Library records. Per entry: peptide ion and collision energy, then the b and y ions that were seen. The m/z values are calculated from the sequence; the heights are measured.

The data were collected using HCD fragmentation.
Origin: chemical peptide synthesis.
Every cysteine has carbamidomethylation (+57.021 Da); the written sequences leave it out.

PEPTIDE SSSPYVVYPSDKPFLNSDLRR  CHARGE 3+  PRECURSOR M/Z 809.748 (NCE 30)
175.119	11	y1
222.656	3	y3++
359.156	3	b4
444.304	8	y3
522.219	5	b5
559.309	6	y9++
621.288	8	b6
623.357	53	y10++
720.356	4	b7
724.386	4	y12++
772.913	91	y13++
854.444	86	y14++
891.441	3	b16++
903.979	100	y15++
953.513	51	y16++
1035.044	18	y17++
1083.571	25	y18++
1127.063	3	b20++
1127.087	3	y19++

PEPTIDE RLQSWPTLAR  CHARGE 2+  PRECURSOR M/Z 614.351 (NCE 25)
175.119	100	y1
398.251	6	b3
435.235	7	b7++
485.283	9	b4
527.296	13	b9++
557.341	10	y5
671.362	33	b5
869.463	20	b7
958.510	6	y8
982.547	14	b8
1053.584	67	b9
1071.595	26	y9

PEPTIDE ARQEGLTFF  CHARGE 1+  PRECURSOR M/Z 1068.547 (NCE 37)
228.146	100	b2
313.155	21	y2
356.204	30	b3
485.247	56	b4
903.468	30	b8

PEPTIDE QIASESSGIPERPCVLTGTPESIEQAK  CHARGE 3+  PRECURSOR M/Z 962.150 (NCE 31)
147.113	12	y1
218.150	24	y2
242.150	45	b2
313.187	19	b3
346.208	26	y3
400.219	5	b4
451.235	8	y8++
475.251	34	y4
529.262	10	b5
588.335	7	y5
675.367	21	y6
760.347	8	b8
901.463	50	y8
1006.510	100	y18++
1059.532	13	y10
1091.562	25	y20++
1135.078	13	y21++
1160.579	12	y11
1178.594	29	y22++
1286.632	16	y24++
1322.150	23	y25++

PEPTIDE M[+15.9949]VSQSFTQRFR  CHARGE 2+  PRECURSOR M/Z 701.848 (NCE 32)
175.119	100	y1
247.111	62	b2
322.187	40	y2
334.143	25	b3
427.735	17	y6++
471.251	14	y7++
535.281	29	y8++
578.797	58	y9++
606.347	6	y4
628.331	58	y10++
707.395	9	y5
854.463	8	y6
941.495	17	y7
1069.554	9	y8
1081.510	10	b9
1156.586	42	y9
1228.578	9	b10

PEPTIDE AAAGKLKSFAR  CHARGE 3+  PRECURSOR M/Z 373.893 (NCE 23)
143.081	20	b2
175.119	1	y1
197.116	1	y3++
214.119	1	b3
240.632	1	y4++
246.156	1	y2
271.140	1	b4
304.679	1	y5++
320.711	1	b7++
361.221	1	y6++
364.227	1	b8++
393.224	2	y3
399.235	1	b5
425.269	2	y7++
437.761	1	b9++
453.780	18	y8++
480.257	5	y4
489.298	100	y9++
512.319	1	b6
524.817	35	y10++
608.352	2	y5
640.414	1	b7
721.436	2	y6
849.531	1	y7
874.515	1	b9
906.552	1	y8